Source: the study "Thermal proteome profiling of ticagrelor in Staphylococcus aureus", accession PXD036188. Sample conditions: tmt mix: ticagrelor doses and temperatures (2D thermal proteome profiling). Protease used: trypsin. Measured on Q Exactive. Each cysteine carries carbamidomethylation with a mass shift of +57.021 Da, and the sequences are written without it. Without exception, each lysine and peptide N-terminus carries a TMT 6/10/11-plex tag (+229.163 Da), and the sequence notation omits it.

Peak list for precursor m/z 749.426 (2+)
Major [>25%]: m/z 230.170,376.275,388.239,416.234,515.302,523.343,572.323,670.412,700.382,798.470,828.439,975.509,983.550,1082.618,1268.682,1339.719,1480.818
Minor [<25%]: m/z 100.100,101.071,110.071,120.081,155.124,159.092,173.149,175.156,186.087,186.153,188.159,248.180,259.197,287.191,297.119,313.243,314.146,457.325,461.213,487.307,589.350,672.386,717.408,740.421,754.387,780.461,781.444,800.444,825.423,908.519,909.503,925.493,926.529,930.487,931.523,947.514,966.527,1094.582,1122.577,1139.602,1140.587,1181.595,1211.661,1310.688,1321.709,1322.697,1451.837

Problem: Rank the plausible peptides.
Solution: GEVGQQFFK
Confidence: 0.99

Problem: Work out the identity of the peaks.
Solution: 230.170 [intact tag], 416.234 [b2], 376.275 [y1], 828.439 [b6], 983.550 [y6], 523.343 [y2], 700.382 [b5], 670.412 [y3], 975.509 [b7], 515.302 [b3], 798.470 [y4], 388.239 [a2], 572.323 [b4], 1082.618 [y7], 1122.577 [b8], 487.307 [a3], 672.386 [a5], 287.191 [b1], 800.444 [a6], 947.514 [a7], 740.421 [p-H2O++], 1094.582 [a8], 120.081 [imm F], 781.444 [y4-NH3], 926.529 [y5], 1211.661 [y8], 909.503 [y5-NH3], 259.197 [a1], 966.527 [y6-NH3], 101.071 [imm Q], 780.461 [y4-H2O], 314.146 [internal-GQQ], 186.087 [internal-GQ], 461.213 [internal-GQQF]

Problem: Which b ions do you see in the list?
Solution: b1, b2, b3, b4, b5, b6, b7 and b8.

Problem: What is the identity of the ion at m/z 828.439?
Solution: That peak, m/z 828.439, is b6: the first 6 residues (GEVGQQ), charge 1+.

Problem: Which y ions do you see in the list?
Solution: y1, y2, y3, y4, y5, y6, y7 and y8.

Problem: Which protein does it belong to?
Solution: Thiol-disulfide oxidoreductase (D7S40_13410, A0A641A4J5), residues 36 to 44; the same sequence is also encoded elsewhere (other genes: 9).